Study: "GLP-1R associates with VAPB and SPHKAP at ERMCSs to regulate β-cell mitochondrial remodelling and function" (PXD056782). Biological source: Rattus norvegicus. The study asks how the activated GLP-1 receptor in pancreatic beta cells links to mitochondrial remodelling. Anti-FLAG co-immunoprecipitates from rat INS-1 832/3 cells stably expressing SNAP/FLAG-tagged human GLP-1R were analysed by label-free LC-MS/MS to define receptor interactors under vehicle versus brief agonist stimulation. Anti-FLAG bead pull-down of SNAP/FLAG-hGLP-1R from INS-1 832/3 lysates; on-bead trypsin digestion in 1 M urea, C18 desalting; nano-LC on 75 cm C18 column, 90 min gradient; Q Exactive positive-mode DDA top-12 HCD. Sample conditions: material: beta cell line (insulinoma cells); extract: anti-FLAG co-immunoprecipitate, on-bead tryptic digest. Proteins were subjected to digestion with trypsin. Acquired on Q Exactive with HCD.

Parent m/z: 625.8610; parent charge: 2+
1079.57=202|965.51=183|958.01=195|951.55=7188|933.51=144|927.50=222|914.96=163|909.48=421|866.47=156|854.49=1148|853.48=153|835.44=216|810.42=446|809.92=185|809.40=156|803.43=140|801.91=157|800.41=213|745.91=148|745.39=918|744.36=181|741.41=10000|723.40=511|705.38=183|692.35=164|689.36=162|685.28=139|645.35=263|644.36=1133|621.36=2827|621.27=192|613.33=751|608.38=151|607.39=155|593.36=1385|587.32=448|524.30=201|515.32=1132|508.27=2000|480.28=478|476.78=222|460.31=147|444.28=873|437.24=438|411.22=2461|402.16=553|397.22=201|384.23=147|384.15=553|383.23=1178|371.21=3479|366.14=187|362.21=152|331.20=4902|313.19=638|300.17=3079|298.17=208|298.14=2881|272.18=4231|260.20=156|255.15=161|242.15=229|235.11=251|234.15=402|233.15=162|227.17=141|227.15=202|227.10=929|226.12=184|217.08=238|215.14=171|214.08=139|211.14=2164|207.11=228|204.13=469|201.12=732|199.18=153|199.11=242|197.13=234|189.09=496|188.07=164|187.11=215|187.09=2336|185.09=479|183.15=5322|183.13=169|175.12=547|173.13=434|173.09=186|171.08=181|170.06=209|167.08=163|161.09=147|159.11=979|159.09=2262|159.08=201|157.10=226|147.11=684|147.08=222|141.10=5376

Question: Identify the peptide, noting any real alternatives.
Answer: LWPLPEALPSK
Assignment confidence: firm, 99%

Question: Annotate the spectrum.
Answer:
y1 147.11
PS-CO internal 157.10
imm W 159.09
PS-H2O internal 167.08
PL-CO internal 183.15
PS internal 185.09
PE-CO internal 199.11
PL internal 211.14
PE internal 227.10
y2 234.15
a2 272.18
PEA internal 298.14
LPS internal 298.17
b2 300.17
y3-H2O 313.19
y3 331.20
y7-H2O^2+ 362.21
y7^2+ 371.21
b3 397.22
LPEA internal 411.22
PLPE internal 437.24
y4 444.28
PLPEA internal 508.27
y5 515.32
PLPEAL internal 621.36
y6 644.36
y7-H2O 723.40
y7 741.41
y8 854.49
y9 951.55

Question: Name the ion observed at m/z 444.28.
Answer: The annotation at m/z 444.28 is y4, which stands for the last 4 residues (LPSK), charge 1+.

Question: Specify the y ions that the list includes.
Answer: y1, y2, y3, y4, y5, y6, y7, y8 and y9.